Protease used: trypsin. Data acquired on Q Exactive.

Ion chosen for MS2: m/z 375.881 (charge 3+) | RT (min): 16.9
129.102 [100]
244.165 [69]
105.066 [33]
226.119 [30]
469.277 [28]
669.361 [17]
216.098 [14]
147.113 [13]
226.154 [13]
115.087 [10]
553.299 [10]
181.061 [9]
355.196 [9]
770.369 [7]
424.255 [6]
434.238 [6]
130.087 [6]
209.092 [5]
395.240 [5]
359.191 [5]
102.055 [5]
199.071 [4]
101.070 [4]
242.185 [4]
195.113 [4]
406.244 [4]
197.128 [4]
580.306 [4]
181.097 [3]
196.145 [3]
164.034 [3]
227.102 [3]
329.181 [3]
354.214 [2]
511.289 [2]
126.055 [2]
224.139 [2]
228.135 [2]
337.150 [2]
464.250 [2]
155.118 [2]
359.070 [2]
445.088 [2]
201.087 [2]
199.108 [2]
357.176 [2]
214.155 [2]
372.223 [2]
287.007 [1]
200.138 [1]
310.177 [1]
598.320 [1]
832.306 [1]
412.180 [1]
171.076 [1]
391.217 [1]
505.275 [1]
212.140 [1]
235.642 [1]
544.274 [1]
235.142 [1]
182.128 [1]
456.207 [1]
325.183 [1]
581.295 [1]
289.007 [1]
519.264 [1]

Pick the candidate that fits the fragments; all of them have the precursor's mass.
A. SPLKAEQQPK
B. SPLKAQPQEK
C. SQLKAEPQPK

Answer: C
Counting the matched b and y ions gives 3 for A, 1 for B and 9 for C.

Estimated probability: 99%
Peak labels: 101.070 (Imm-Q) | 102.055 (Imm-E) | 129.102 (y1-H2O+) | 130.087 (y1-NH3+) | 147.113 (y1+) | 199.071 (b2-NH3+) | 216.098 (b2+) | 226.154 (y2-H2O+) | 235.142 (y4++) | 244.165 (y2+) | 329.181 (b3+) | 354.214 (y3-H2O+) | 355.196 (y3-NH3+) | 372.223 (y3+) | 469.277 (y4+) | 511.289 (b5-NH3+) | 580.306 (y5-H2O+) | 581.295 (y5-NH3+) | 598.320 (y5+) | 669.361 (y6+)